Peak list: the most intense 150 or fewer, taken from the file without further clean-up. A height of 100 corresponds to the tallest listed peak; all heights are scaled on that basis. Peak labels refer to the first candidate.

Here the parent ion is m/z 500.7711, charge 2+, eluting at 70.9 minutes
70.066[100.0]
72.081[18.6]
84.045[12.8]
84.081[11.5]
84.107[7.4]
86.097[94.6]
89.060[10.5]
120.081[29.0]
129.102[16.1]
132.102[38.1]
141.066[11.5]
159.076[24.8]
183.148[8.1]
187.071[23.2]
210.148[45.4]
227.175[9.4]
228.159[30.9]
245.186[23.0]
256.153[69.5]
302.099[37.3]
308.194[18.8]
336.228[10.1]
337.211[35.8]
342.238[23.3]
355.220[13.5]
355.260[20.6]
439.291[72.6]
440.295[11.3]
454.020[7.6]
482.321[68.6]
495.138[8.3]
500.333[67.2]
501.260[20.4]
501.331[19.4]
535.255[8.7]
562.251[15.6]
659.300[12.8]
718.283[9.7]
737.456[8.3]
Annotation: imm(P) at 70.066; imm(L/I) at 86.097; y4 at 439.291; y1 at 132.102; b3 at 302.099; imm(F) at 120.081; a2 at 159.076; y3 at 342.238; b2 at 187.071; y2 at 245.186; int PPL at 308.194; b5 at 562.251; b6 at 659.300; imm(E-H2O) at 84.045; y4 isotope at 440.295; y2-H2O at 227.175
Potential peptides:
1) GEDIFPPLL - 99%
Formula: C48H73N9O14
Precursor error: -0.1 ppm
Share of listed intensity explained: 51%
Precursor neutral mass: 999.528 Da
Residues whose order the peaks leave open: G1-E2, I4-F5

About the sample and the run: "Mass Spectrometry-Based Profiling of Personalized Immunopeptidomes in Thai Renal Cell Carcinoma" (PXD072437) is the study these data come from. Species of origin: Homo sapiens. Experimental condition: material: kidney tumour tissue; clinical group: renal cell carcinoma; extract: HLA class I immunopeptides (W6/32 immunoprecipitation); fraction: 10. No protease step here; the peptides were measured undigested. Instrument: Q Exactive HF.